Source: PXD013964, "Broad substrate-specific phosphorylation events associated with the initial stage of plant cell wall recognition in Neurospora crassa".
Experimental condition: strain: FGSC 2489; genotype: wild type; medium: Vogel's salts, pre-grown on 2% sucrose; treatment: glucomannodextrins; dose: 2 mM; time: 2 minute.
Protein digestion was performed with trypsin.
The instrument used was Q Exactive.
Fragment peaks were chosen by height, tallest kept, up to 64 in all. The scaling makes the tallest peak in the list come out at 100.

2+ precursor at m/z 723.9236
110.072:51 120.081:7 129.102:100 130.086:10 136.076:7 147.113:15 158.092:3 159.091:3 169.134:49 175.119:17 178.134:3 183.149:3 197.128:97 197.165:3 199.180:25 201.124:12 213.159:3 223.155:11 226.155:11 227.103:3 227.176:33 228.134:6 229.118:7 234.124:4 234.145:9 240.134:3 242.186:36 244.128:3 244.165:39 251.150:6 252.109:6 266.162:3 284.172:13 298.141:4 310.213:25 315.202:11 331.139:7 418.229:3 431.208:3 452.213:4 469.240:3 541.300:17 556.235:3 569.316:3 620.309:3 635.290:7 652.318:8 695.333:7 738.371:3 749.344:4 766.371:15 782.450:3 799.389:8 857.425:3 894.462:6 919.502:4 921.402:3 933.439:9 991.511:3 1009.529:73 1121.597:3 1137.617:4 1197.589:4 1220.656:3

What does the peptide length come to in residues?
14 amino acid residues.

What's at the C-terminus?
That is lysine (K).

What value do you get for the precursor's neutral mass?
The expression (m/z − 1.00728) × 2 evaluates to 1445.833 Da.

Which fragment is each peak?
147.113	y1 +K
244.165	y2 +P
315.202	y3 +A
541.300	y5 +PE
799.389	y8 +SGN
1009.529	y10 +PL
1137.617	y11 +K
569.316	y11^2+
197.128	b2 +PV
310.213	b3 +L
129.102	y1-H2O
130.086	y1-NH3
226.155	y2-H2O
695.333	y7-NH3
894.462	y9-H2O
991.511	y10-H2O
169.134	a2
201.124	internal LS
213.159	internal VL
227.103	internal PE
242.186	internal LK
298.141	internal PEA
469.240	internal PLSGN

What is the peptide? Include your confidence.
PVLKPLSGNPEAPK (99%)

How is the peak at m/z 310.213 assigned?
m/z 310.213 corresponds to b3, i.e. the first 3 residues (PVL), charge 1+.

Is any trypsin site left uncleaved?
Count: 0.

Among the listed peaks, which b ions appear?
b2 and b3.

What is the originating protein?
Ribosome biogenesis protein NOP53 (NCU05233, Q7S8H5), residues 2 to 15.